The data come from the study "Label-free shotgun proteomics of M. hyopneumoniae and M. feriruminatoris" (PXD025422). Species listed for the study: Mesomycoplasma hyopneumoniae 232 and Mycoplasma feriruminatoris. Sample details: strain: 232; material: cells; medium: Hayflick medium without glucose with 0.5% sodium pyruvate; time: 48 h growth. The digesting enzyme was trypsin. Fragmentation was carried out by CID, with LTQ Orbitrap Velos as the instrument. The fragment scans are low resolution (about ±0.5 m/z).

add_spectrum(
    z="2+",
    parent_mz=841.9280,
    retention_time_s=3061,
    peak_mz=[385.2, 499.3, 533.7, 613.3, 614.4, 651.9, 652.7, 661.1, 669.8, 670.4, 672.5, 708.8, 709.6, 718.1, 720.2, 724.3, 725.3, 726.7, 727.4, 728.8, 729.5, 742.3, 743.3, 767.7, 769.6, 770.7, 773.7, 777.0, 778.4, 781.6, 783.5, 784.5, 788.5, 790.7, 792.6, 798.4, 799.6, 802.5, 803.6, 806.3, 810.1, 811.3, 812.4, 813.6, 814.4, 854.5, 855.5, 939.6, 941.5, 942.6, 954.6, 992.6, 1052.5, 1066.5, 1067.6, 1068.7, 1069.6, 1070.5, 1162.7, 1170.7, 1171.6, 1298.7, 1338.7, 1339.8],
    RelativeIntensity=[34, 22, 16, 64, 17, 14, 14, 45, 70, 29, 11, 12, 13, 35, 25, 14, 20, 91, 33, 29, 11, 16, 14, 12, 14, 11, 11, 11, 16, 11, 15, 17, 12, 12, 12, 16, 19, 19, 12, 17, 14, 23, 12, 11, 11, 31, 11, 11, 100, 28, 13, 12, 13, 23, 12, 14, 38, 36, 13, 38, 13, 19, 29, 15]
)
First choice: TENPATQSQINNPLR
Conf.: 0.99
Modifications: none
Elemental formula: C69H115N23O26
Theoretical neutral mass: 1681.8384 Da
Explained intensity: 47%
Backbone bonds with an ion: 8 of 14
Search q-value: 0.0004
Source protein: Lipoprotein (mhp377, Q600S7)
Precursor neutral mass: 1681.841 Da
Residues whose order the peaks leave open: T1-N3, P4-A5, Q9-I10, P13-R15
Peak identities:
- y_3, 385.2
- y_4, 499.3
- y_5, 613.3
- y_12^2, 669.8
- b_7-18, 724.3
- b_7-17, 725.3
- y_6 or y_13^2, 726.7
- b_7, 742.3
- y_7, 854.5
- y_7 isotope, 855.5
- y_8, 941.5
- y_8 isotope, 942.6
- b_10-18 or y_9-17, 1052.5
- y_9, 1069.6
- y_10, 1170.7
- y_10 isotope, 1171.6
- b_12, 1298.7
- y_12, 1338.7
- y_12 isotope, 1339.8